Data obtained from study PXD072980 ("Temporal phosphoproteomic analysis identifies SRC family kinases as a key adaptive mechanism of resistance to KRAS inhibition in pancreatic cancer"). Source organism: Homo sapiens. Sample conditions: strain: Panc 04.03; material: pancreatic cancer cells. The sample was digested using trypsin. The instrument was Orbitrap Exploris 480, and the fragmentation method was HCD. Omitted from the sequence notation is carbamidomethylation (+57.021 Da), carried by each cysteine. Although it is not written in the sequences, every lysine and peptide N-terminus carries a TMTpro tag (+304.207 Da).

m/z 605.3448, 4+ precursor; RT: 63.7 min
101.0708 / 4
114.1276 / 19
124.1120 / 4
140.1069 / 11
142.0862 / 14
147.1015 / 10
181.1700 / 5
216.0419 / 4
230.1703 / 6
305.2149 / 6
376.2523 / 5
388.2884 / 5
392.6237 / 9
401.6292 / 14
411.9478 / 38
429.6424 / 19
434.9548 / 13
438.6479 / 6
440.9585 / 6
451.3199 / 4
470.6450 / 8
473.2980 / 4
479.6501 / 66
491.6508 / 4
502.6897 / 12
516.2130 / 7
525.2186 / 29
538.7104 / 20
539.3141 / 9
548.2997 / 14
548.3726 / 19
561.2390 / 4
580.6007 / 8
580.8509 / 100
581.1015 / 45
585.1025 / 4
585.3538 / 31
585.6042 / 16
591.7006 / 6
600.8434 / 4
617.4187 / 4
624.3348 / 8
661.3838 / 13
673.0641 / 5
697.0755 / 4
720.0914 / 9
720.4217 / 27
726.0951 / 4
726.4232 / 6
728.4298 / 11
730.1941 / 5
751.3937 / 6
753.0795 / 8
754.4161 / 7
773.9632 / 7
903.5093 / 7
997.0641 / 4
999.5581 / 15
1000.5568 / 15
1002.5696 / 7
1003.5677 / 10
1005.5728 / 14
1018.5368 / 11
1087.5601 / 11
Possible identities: {"AGDLLEDS(ph)PKRPK": "almost certain, 99%"}
PTMs: phosphorylation on S8; Error: -0.0 ppm; Bonds covered: 8 of 12; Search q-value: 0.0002; Taxon: Homo sapiens
Fragment annotation:
  580.85 precursor-H3PO4^4
  581.10 precursor-H3PO4^4+i
  411.95 y5^3
  548.37 y2
  548.30 b3
  661.38 b4
  1018.54 b7
  1087.56 b8-H3PO4
  624.33 b11^3
  773.96 y8-H3PO4^2
  903.51 b6
  305.21 intact tag
  376.25 b1
  451.32 y1
  600.84 precursor-H2O^4
  617.42 y5^2